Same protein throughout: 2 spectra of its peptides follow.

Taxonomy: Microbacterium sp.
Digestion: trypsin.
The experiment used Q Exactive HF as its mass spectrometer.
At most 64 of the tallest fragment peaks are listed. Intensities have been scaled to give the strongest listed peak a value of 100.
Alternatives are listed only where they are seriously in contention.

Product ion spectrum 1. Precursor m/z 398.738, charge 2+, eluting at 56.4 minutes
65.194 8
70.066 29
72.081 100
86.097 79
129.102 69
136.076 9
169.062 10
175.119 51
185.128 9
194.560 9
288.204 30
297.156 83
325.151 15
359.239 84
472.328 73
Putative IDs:
  [Gln->pyro-Glu]-QGGVIAIR (prob. 0.99)
Marked peaks: y1 = 175.119; y2 = 288.204; y3 = 359.239; y4 = 472.328; b2 = 169.062; b4 = 325.151; a4 = 297.156; int. IA = 185.128; imm(V) = 72.081; imm(L/I) = 86.097

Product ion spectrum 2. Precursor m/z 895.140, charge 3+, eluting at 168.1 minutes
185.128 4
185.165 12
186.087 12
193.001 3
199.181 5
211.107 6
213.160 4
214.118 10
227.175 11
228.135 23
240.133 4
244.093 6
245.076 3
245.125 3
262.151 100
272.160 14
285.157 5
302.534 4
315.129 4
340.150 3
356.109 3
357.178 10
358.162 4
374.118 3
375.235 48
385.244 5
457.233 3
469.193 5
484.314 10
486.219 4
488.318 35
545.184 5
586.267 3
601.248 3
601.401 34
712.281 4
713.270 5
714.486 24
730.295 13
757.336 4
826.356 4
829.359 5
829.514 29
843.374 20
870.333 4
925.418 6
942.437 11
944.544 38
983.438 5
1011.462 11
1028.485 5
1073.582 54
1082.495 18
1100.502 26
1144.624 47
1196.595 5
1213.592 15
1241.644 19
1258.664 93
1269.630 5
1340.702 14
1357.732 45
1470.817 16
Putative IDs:
  LNEEDELVSALLVNAEDDILLISR (prob. 0.99)
Marked peaks: y2 = 262.151; y3 = 375.235; y4 = 488.318; y5 = 601.401; y6 = 714.486; y7 = 829.514; y8 = 944.544; y9 = 1073.582; y10 = 1144.624; y11 = 1258.664; y12 = 1357.732; y13 = 1470.817; b2 = 228.135; b3 = 357.178; b4 = 486.219; b5 = 601.248; b6 = 730.295; b7 = 843.374; b8 = 942.437; b10 = 1100.502; b11 = 1213.592; y2-NH3 = 245.125; y11-NH3 = 1241.644; y12-NH3 = 1340.702; b2-NH3 = 211.107; b3-NH3 = 340.150; b4-NH3 = 469.193; b6-H2O = 712.281; b6-NH3 = 713.270; b7-NH3 = 826.356; b8-NH3 = 925.418; b9-H2O = 1011.462; b10-H2O = 1082.495; int. AL = 185.128; int. LV-CO = 185.165; int. NA = 186.087; int. LL-CO = 199.181; int. LV = 213.160; int. VN = 214.118; int. LL = 227.175; int. NE = 244.093; int. ED = 245.076; int. SAL = 272.160; int. VNA = 285.157; int. NAE = 315.129; int. EED-H2O = 356.109; int. DEL = 358.162; int. EED = 374.118; int. SALL = 385.244

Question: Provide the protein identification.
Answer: DNA gyrase subunit A (gyrA, A0ACD4B600, Microbacterium maritypicum).

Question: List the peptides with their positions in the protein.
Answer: QGGVIAIR (646-653), LNEEDELVSALLVNAEDDILLISR (654-677).

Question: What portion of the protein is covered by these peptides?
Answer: covered=32; length=851 residues; coverage=4%